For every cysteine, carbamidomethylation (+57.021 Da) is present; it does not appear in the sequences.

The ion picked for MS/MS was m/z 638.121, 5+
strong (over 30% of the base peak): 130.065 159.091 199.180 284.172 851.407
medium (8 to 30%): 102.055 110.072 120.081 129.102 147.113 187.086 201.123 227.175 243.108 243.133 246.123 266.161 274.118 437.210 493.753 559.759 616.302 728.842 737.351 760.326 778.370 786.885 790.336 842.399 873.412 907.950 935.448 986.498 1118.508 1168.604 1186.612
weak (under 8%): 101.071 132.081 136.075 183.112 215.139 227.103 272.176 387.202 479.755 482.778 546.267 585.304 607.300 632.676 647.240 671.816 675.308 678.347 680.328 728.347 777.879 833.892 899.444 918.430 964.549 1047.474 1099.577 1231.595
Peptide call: ILDKCNELLSWLEVNQLAEKDEFDHK - very high, 99%
Modified residues: only the fixed ones
Intensity explained: 83%
Bond coverage: 19 of 25
Protein's organism: Homo sapiens
Precursor neutral mass: 3185.569 Da
Stretches of unproven order: D3-E7, F23-D24
Peak identities: 101.071 is immonium Q, 102.055 is immonium E, 110.072 is immonium H, 120.081 is immonium F, 129.102 is y1-18, 147.113 is y1, 159.091 is immonium W, 183.112 is int LS-18, 199.180 is a2, 201.123 is int LS, 215.139 is int EL-28, 227.175 is b2, 243.108 is int NQ, 243.133 is int EL, 246.123 is int SW-28, 266.161 is y2-18, 274.118 is int SW, 284.172 is y2, 387.202 is int LSW, 437.210 is b7^2+, 493.753 is b8^2+, 546.267 is y4, 559.759 is y9^2+, 607.300 is y10-18^2+, 616.302 is y10^2+, 671.816 is y11-17^2+, 675.308 is y5, 680.328 is y11^2+, 728.347 is y12-18^2+, 728.842 is y12-17^2+, 737.351 is y12^2+, 777.879 is y13-18^2+, 778.370 is y13-17^2+, 786.885 is y13^2+, 790.336 is y6, 842.399 is y14-18^2+, 851.407 is y14^2+, 873.412 is b7, 907.950 is y15^2+, 918.430 is y7, 986.498 is b8, 1047.474 is y8, 1099.577 is b9, 1118.508 is y9, 1168.604 is b10-18, 1186.612 is b10, 1231.595 is y10

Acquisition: The sample was taken from Homo sapiens. The sample: material: ejaculated spermatozoa. Protein digestion was performed with trypsin. Fragmentation mode: HCD.